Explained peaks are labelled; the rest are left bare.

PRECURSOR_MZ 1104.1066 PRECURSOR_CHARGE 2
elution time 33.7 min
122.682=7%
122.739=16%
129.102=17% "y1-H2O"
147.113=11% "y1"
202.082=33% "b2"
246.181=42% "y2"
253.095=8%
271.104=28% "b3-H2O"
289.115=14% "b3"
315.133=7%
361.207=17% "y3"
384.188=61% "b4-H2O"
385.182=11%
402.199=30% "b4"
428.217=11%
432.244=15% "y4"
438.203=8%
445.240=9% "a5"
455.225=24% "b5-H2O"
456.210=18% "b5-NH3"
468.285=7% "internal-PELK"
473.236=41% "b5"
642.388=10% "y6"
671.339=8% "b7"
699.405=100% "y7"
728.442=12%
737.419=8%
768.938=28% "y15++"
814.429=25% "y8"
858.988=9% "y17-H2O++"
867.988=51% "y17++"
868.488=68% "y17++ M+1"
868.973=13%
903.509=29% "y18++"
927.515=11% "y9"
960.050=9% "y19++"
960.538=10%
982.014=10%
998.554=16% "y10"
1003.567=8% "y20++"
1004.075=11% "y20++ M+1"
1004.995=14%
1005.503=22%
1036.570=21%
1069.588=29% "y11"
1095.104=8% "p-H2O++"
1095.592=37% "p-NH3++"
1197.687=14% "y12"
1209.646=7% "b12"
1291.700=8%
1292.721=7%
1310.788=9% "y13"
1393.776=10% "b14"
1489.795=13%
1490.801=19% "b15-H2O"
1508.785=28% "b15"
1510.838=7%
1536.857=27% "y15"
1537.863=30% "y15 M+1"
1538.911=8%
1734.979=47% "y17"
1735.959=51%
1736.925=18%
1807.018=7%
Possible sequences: {"NSSLAPTPELKAAIDGPLADVK": "high, 99%"}
Mods: none | Error: +6.4 ppm | Bond coverage: 17 of 21 | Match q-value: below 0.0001 | Source protein: Glucose-6-phosphate isomerase (pgi, B2UNS2) | Location: 71-92 | Measured neutral mass: 2206.199 Da

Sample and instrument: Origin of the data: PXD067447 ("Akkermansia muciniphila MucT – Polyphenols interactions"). Sample: Akkermansia muciniphila ATCC BAA-835. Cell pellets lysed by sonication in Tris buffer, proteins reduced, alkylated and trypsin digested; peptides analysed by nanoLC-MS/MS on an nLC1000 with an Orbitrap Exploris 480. Sample details: strain: MucT (ATCC BAA-835); material: cells; medium: basal medium; treatment: vehicle control; time: 12 h. For digestion, trypsin was used. The instrument was Orbitrap Exploris 480, and the fragmentation method was HCD.